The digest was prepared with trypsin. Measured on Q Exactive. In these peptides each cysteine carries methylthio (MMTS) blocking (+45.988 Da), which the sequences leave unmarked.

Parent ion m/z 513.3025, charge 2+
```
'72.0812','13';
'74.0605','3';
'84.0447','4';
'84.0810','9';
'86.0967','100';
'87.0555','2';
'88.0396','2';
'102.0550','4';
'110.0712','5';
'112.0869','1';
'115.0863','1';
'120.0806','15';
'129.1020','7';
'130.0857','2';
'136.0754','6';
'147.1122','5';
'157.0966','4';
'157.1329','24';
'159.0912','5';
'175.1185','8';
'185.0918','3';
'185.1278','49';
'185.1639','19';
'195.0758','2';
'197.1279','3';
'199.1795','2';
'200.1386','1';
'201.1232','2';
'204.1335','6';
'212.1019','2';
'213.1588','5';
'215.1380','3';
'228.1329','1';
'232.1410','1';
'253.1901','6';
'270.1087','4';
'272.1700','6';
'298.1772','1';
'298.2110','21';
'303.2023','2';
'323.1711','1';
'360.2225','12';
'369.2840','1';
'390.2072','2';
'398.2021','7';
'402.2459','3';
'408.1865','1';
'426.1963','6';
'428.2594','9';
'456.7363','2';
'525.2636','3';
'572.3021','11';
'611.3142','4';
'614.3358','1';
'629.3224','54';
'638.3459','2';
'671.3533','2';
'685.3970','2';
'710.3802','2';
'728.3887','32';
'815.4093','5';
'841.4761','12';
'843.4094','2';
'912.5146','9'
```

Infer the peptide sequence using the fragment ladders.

Precursor neutral mass is 1024.590 Da (m/z 513.3025, charge state 2+).

y ions: C-terminus first, starting mass water plus a proton (19.018):
y1 147.1122: +128.0944 = K
y2 204.1335: +57.0213 = G
y3 303.2023: +99.0688 = V
y4 360.2225: +57.0202 = G
y6 572.3021: +212.0796 = a gap, perhaps D + P
y7 629.3224: +57.0203 = G
y8 728.3887: +99.0663 = V
y9 841.4761: +113.0874 = L/I
y10 912.5146: +71.0385 = A
Final y -> MH+: 113.08 = L/I

b series from the N-terminal end, starting value H+ (1.007):
b2 185.1278: +184.1205 = a gap, perhaps A + L/I
b3 298.2110: +113.0832 = L/I

Combined: LALVG{212.0796}GVGK. These steps give only the mass of each gap. L is written for L/I.

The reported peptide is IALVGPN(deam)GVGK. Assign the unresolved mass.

212.0796 = PN(deam) (calculated 212.080)
The whole peptide comes to 1024.592 Da, against 1024.590 measured.

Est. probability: 98%
Peak identities:
  86.0967 immonium L/I
  629.3224 y7
  185.1278 b2
  728.3887 y8
  157.1329 a2
  298.2110 b3
  185.1639 int(LV-CO)
  72.0812 immonium V
  841.4761 y9
  360.2225 y4
  572.3021 y6
  84.0810 immonium K-NH3
  912.5146 y10
  129.1020 y1-H2O
  204.1335 y2
  426.1963 int(PN(deam)GVG)
  213.1588 int(LV)
  147.1122 y1
  270.1087 int(GPN(deam))
  157.0966 int(VG)
  303.2023 y3
  130.0857 y1-NH3